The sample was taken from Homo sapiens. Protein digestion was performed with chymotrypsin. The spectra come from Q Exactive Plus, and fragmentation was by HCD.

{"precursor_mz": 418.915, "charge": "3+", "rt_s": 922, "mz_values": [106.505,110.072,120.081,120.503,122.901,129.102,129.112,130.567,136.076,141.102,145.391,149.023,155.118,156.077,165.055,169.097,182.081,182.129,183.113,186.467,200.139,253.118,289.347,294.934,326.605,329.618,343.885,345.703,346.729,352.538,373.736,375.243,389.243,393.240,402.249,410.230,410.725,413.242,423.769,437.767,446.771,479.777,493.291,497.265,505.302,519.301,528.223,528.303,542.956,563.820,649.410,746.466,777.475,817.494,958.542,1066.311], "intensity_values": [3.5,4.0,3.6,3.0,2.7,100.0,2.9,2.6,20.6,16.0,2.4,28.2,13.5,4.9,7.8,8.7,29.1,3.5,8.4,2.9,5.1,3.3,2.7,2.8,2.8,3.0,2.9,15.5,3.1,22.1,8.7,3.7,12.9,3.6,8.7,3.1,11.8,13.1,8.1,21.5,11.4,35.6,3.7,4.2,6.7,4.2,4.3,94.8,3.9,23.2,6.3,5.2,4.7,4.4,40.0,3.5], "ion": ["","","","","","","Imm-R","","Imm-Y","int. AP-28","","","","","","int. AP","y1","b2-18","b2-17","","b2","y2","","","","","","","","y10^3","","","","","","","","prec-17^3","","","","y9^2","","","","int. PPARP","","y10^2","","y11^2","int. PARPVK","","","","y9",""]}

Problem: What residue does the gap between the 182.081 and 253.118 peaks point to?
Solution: The residue matching the gap of 71.037 is alanine (A), residue mass 71.037.

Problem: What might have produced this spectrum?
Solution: KAPPARPVKGAY (99%)